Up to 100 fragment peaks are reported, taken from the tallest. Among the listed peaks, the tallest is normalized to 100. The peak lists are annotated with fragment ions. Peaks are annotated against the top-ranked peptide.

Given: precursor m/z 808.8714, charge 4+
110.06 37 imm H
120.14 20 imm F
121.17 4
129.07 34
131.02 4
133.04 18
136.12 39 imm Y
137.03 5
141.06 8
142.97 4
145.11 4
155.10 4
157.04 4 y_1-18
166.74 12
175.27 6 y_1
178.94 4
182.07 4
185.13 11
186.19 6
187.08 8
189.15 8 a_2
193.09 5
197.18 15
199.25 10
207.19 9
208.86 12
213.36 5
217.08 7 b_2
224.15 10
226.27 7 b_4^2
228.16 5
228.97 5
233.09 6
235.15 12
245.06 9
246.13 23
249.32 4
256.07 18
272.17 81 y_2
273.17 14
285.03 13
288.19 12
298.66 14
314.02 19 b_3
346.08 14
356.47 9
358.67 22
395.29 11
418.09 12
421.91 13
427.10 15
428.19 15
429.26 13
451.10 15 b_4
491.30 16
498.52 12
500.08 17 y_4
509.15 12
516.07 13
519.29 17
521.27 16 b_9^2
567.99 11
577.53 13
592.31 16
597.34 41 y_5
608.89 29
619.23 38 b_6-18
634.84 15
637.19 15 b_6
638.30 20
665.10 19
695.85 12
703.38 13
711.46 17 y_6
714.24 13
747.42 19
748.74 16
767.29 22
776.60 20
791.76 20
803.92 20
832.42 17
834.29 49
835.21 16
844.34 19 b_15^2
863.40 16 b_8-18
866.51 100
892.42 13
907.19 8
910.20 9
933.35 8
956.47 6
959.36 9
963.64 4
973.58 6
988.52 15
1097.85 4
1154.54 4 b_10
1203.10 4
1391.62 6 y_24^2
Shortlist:
* ESPHGEPFC[+57.0215]LANYPSAFHSVM[+15.9949]FNPVEPR (99%)
Monoisotopic mass: 3231.4542 Da
Intensity explained: 29%
Bond coverage: 12 of 27
Precursor neutral mass: 3231.456 Da
Stretches of unproven order: E1-S2, G5-E6, P7-C9, A11-S15, A16-F22, V25-E26

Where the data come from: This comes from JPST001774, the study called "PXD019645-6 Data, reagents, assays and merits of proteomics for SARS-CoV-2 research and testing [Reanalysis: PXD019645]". Proteolysis was carried out with trypsin. Instrument used: Orbitrap Fusion Lumos. Fragments were measured at unit resolution, so match them within 0.5 m/z.